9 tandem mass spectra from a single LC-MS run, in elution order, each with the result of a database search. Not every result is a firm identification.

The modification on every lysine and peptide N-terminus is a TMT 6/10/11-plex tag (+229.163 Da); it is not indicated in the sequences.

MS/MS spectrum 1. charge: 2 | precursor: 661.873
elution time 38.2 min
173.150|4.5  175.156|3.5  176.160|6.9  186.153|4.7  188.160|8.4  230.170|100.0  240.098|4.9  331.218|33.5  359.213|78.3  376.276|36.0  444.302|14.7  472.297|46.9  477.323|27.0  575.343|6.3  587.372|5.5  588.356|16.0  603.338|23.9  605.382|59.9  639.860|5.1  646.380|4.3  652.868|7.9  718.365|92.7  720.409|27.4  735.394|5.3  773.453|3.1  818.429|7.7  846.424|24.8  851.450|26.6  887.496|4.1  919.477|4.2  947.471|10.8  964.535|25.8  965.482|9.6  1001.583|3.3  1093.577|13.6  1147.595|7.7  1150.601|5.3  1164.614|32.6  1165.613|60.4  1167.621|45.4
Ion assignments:
376.276	y(1) +K
477.323	y(2) +T
605.382	y(3) +Q
720.409	y(4) +D
851.450	y(5) +M
964.535	y(6) +L
359.213	b(1) +E
472.297	b(2) +L
603.338	b(3) +M
718.365	b(4) +D
846.424	b(5) +Q
947.471	b(6) +T
587.372	y(3)-H2O
588.356	y(3)-NH3
331.218	a(1)
444.302	a(2)
575.343	a(3)
818.429	a(5)
919.477	a(6)
652.868	parent-H2O^2
230.170	whole tag
Plausible peptides: {"ELMDQTK": "50%", "EIMDQTK": "50%"}
Precursor neutral mass: 1321.731 Da

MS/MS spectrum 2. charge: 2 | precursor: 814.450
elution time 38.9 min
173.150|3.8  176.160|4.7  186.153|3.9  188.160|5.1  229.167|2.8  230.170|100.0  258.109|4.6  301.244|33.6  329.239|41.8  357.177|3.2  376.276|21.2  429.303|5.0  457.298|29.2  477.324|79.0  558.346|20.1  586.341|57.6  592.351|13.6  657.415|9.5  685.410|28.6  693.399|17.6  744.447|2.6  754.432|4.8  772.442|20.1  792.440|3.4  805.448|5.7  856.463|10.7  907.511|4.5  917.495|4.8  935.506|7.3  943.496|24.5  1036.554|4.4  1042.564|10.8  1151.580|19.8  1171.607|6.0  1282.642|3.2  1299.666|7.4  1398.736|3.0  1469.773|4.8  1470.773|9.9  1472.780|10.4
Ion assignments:
376.276	y(1) +K
477.324	y(2) +T
592.351	y(3) +D
693.399	y(4) +T
856.463	y(5) +Y
943.496	y(6) +S
1042.564	y(7) +V
1171.607	y(8) +E
1299.666	y(9) +Q
329.239	b(1) +V
457.298	b(2) +Q
586.341	b(3) +E
685.410	b(4) +V
772.442	b(5) +S
935.506	b(6) +Y
1036.554	b(7) +T
1151.580	b(8) +D
1282.642	y(9)-NH3
754.432	b(5)-H2O
917.495	b(6)-H2O
301.244	a(1)
429.303	a(2)
558.346	a(3)
657.415	a(4)
744.447	a(5)
907.511	a(6)
805.448	parent-H2O^2
258.109	QE internal
357.177	QEV internal
230.170	whole tag
Plausible peptides: {"VQEVSYTDTK": "99%"}
Precursor neutral mass: 1626.885 Da

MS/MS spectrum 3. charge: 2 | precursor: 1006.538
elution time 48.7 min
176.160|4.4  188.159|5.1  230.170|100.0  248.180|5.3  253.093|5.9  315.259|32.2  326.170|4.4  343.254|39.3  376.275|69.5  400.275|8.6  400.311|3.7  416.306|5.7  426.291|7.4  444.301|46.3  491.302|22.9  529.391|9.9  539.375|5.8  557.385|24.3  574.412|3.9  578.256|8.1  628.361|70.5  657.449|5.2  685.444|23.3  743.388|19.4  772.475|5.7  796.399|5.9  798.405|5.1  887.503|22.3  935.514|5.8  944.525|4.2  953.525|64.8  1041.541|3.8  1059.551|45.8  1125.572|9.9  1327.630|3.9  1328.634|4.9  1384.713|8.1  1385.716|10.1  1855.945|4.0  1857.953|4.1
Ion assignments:
376.275	y(1) +K
491.302	y(2) +D
628.361	y(3) +H
743.388	y(4) +D
953.525	y(6) +PI
1125.572	y(8) +GD
1327.630	y(10) +SD
343.254	b(1) +I
444.301	b(2) +T
557.385	b(3) +I
685.444	b(4) +Q
772.475	b(5) +S
887.503	b(6) +D
944.525	b(7) +G
1059.551	b(8) +D
1384.713	b(11) +PID
935.514	y(6)-H2O
426.291	b(2)-H2O
539.375	b(3)-H2O
1041.541	b(8)-H2O
315.259	a(1)
416.306	a(2)
529.391	a(3)
657.449	a(4)
253.093	DH internal
326.170	DPI internal
578.256	PIDHD internal
230.170	whole tag
1328.634	y(10)+i
1385.716	b(11)+i
Plausible peptides: {"ITIQSDGDPIDHDK": "99%"}
Precursor neutral mass: 2011.061 Da

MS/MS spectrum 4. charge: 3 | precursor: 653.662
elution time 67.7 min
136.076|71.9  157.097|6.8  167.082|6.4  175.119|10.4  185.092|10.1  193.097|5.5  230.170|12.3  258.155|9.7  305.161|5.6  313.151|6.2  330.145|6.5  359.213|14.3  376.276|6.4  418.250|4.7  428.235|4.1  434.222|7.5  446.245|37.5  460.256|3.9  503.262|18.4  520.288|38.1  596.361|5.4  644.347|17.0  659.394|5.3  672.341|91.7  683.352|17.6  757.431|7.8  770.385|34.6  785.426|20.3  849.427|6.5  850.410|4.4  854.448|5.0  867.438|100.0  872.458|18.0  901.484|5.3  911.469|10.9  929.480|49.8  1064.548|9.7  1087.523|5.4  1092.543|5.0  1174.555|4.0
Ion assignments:
175.119	y(1) +R
520.288	y(4) +PTF
683.352	y(5) +Y
770.385	y(6) +S
867.438	y(7) +P
434.222	y(7)^2
1087.523	y(9) +GY
1174.555	y(10) +S
359.213	b(1) +E
446.245	b(2) +S
672.341	b(4) +PE
785.426	b(5) +L
872.458	b(6) +S
929.480	b(7) +G
1092.543	b(8) +Y
305.161	y(2)-NH3
503.262	y(4)-NH3
849.427	y(7)-H2O
850.410	y(7)-NH3
428.235	b(2)-H2O
854.448	b(6)-H2O
911.469	b(7)-H2O
418.250	a(2)
644.347	a(4)
757.431	a(5)
901.484	a(7)
1064.548	a(8)
157.097	SP-CO internal
167.082	SP-H2O internal
185.092	SP internal
136.076	Imm-Y
230.170	whole tag
Plausible peptides: {"ESPELSGYPSYPTFR": "99%"}
Precursor neutral mass: 1957.964 Da

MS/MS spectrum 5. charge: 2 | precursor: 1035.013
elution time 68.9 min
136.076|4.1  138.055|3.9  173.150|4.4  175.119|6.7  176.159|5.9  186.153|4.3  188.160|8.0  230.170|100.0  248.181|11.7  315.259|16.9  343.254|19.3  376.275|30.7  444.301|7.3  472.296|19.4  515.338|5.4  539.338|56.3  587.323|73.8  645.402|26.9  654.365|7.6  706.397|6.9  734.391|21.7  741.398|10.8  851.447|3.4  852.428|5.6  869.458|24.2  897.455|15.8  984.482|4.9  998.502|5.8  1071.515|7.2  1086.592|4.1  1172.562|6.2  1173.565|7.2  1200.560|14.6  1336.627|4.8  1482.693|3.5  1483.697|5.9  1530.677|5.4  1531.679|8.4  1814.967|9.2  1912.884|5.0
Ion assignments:
376.275	y(1) +K
539.338	y(2) +Y
654.365	y(3) +D
741.398	y(4) +S
869.458	y(5) +Q
984.482	y(6) +D
1071.515	y(7) +S
1172.562	y(8) +T
1482.693	y(10) +FY
343.254	b(1) +L
472.296	b(2) +E
587.323	b(3) +D
734.391	b(4) +F
897.455	b(5) +Y
998.502	b(6) +T
1200.560	b(8) +SD
1530.677	b(11) +QSD
851.447	y(5)-H2O
852.428	y(5)-NH3
315.259	a(1)
444.301	a(2)
706.397	a(4)
136.076	Imm-Y
230.170	whole tag
1173.565	y(8)+i
1483.697	y(10)+i
1531.679	b(11)+i
Plausible peptides: {"LEDFYTSDQSDYK": "99%"}
Precursor neutral mass: 2068.011 Da

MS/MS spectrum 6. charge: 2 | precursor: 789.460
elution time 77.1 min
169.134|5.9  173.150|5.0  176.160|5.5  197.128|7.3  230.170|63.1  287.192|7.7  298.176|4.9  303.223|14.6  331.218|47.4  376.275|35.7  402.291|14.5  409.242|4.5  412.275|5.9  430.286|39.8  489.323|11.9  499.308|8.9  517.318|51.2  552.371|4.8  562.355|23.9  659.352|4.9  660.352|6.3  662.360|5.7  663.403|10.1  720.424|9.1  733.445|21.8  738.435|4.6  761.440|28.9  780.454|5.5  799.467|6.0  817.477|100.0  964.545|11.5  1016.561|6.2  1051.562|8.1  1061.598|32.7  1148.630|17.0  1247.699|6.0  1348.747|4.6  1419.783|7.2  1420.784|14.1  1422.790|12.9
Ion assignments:
376.275	y(1) +K
562.355	y(2) +W
663.403	y(3) +T
720.424	y(4) +G
817.477	y(5) +P
409.242	y(5)^2
964.545	y(6) +F
1061.598	y(7) +P
1148.630	y(8) +S
1247.699	y(9) +V
331.218	b(1) +T
430.286	b(2) +V
517.318	b(3) +S
761.440	b(5) +PF
1016.561	b(8) +PGT
799.467	y(5)-H2O
412.275	b(2)-H2O
499.308	b(3)-H2O
303.223	a(1)
402.291	a(2)
489.323	a(3)
733.445	a(5)
780.454	parent-H2O^2
230.170	whole tag
Plausible peptides: {"TVSPFPGTWK": "99%"}
Precursor neutral mass: 1576.905 Da

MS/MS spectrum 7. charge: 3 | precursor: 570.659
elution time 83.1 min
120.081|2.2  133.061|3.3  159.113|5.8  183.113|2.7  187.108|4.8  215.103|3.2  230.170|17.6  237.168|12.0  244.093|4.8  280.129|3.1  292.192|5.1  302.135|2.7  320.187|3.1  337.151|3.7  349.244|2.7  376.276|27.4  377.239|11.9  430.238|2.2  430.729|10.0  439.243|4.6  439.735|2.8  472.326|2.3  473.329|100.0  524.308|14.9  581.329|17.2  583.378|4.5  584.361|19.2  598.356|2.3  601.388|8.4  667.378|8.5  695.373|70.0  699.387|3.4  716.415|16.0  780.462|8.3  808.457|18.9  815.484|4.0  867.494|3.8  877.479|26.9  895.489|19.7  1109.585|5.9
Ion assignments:
376.276	y(1) +K
473.329	y(2) +P
237.168	y(2)^2
601.388	y(3) +Q
716.415	y(4) +D
815.484	y(5) +V
377.239	b(1) +F
524.308	b(2) +F
581.329	b(3) +G
695.373	b(4) +N
808.457	b(5) +L
895.489	b(6) +S
1109.585	b(8) +VD
583.378	y(3)-H2O
584.361	y(3)-NH3
699.387	y(4)-NH3
877.479	b(6)-H2O
349.244	a(1)
667.378	a(4)
780.462	a(5)
867.494	a(6)
159.113	SV-CO internal
187.108	SV internal
215.103	VD internal
244.093	DQ internal
302.135	SVD internal
120.081	Imm-F
230.170	whole tag
Plausible peptides: {"FFGNLSVDQPK": "99%"}
Precursor neutral mass: 1708.955 Da

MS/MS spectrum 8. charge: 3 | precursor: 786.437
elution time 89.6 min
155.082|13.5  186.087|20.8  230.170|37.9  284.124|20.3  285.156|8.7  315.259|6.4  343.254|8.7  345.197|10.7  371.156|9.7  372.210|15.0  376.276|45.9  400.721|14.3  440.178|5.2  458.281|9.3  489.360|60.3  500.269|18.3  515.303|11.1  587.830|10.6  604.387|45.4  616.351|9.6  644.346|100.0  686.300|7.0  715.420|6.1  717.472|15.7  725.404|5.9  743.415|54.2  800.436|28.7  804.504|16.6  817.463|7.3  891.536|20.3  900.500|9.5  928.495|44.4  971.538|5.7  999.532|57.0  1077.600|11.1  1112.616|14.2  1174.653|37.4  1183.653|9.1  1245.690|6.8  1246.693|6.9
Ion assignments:
376.276	y(1) +K
489.360	y(2) +L
604.387	y(3) +D
717.472	y(4) +I
804.504	y(5) +S
891.536	y(6) +S
1077.600	y(8) +GE
1174.653	y(9) +P
587.830	y(9)^2
1245.690	y(10) +A
345.197	b(1) +D
458.281	b(2) +L
515.303	b(3) +G
644.346	b(4) +E
743.415	b(5) +V
800.436	b(6) +G
928.495	b(7) +Q
999.532	b(8) +A
1112.616	b(9) +I
1183.653	b(10) +A
725.404	b(5)-H2O
616.351	a(4)
715.420	a(5)
900.500	a(7)
971.538	a(8)
155.082	PG internal
186.087	GQ internal
284.124	PGE internal
285.156	VGQ internal
371.156	PGES internal
230.170	whole tag
1246.693	y(10)+i
Plausible peptides: {"DLGEVGQAIAPGESSIDLK": "99%"}
Precursor neutral mass: 2356.289 Da

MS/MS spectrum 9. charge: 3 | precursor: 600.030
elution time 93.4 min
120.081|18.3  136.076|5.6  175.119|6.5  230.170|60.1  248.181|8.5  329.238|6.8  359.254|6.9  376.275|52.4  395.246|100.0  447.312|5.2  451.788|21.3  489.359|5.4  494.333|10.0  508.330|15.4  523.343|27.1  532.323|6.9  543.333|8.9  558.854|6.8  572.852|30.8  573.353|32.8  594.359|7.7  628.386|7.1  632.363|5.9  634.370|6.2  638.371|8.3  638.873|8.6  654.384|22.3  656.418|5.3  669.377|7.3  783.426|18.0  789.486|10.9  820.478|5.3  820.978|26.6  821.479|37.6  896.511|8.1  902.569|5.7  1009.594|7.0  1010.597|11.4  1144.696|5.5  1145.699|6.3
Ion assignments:
376.275	y(1) +K
523.343	y(2) +F
654.384	y(3) +M
783.426	y(4) +E
896.511	y(5) +L
1009.594	y(6) +L
789.486	b(3) +KSD
395.246	b(3)^2
902.569	b(4) +L
451.788	b(4)^2
508.330	b(5)^2 +L
1144.696	b(6) +E
572.852	b(6)^2
638.371	b(7)^2 +M
594.359	parent-NH3^3
120.081	Imm-F
230.170	whole tag
573.353	b(6)^2+i
638.873	b(7)^2+i
1145.699	b(6)+i
Plausible peptides: {"KSDLLEMFK": "99%"}
Precursor neutral mass: 1797.068 Da

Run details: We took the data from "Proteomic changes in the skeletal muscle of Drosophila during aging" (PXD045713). The specimen is from Drosophila melanogaster. Conditions of this sample: run type: fraction series; strain: w1118; material: thorax (skeletal muscle), male; mixed conditions: age 1 week and 8 weeks; fraction: 11. Protein digestion was performed with trypsin. Setup: Orbitrap Fusion, HCD.